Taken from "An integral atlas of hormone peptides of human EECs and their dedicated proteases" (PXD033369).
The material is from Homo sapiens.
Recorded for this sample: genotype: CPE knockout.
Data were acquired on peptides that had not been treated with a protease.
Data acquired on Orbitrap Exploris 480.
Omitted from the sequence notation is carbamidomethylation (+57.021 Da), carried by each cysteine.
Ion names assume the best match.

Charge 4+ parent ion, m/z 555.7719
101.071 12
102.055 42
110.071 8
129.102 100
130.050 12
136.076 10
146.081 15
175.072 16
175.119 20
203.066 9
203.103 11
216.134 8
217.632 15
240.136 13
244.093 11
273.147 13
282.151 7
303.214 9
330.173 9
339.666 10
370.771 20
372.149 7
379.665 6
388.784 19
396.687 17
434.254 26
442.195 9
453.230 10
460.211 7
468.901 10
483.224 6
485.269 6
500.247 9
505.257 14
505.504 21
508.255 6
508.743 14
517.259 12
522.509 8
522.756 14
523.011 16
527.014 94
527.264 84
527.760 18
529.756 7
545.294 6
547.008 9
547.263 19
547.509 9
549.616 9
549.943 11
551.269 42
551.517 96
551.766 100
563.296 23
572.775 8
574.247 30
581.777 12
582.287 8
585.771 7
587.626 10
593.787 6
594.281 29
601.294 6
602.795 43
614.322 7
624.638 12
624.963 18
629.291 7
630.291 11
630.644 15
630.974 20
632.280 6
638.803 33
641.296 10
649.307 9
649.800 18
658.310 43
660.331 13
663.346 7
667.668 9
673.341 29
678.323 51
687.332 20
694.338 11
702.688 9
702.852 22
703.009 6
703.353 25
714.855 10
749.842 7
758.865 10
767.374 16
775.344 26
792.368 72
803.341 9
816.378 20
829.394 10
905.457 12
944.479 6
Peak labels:
y1+: 175.119
y2+: 303.214
y3+: 434.254
y3++: 217.632
y4+: 563.296
y4++: 282.151
y5+: 678.323
y5++: 339.666
y6+: 792.368
y6++: 396.687
y7+: 905.457
y7++: 453.230
y8++: 517.259
y9++: 581.777
y10++: 638.803
y11++: 702.852
y11+++: 468.901
y12++: 767.374
y13+++: 549.616
y14+++: 587.626
y15+++: 630.644
y16+++: 673.341
y16++++: 505.257
y17++++: 527.014
b2+: 203.066
b4+: 460.211
b5+: 574.247
b6+: 687.332
b7+: 816.378
b8+: 944.479
b9++: 529.756
b10++: 594.281
b11++: 658.310
b12++: 714.855
b14++: 829.394
y4-H2O+: 545.294
y4-H2O++: 273.147
y6-NH3+: 775.344
y8-H2O++: 508.255
y8-NH3++: 508.743
y9-H2O++: 572.775
y10-NH3++: 630.291
y11-NH3++: 694.338
y12-NH3++: 758.865
b4-H2O+: 442.195
b10-NH3++: 585.771
b11-H2O++: 649.307
b11-NH3++: 649.800
a2+: 175.072
p-H2O++++: 551.269
p-NH3++++: 551.517
int(SK): 216.134
int(EN): 244.093
int(KENI): 485.269
int(KNEQ): 500.247
Imm-Q: 101.071
Imm-E: 102.055
y16++++ 13C: 505.504
y17++++ 13C: 527.264
p-NH3++++ 13C: 551.766
y15+++ 13C: 630.974
y11++ 13C: 703.353
Sequences that fit: {"DSKENIEKNEQINDEMKR": "secure, 99%"}
Elemental formula: C89H150N28O36S | Theoretical neutral mass: 2219.0488 Da | Matched intensity: 73% | Bond coverage: 17 of 17 | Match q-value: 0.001 | Protein: Secretogranin-2 (SCG2, P13521)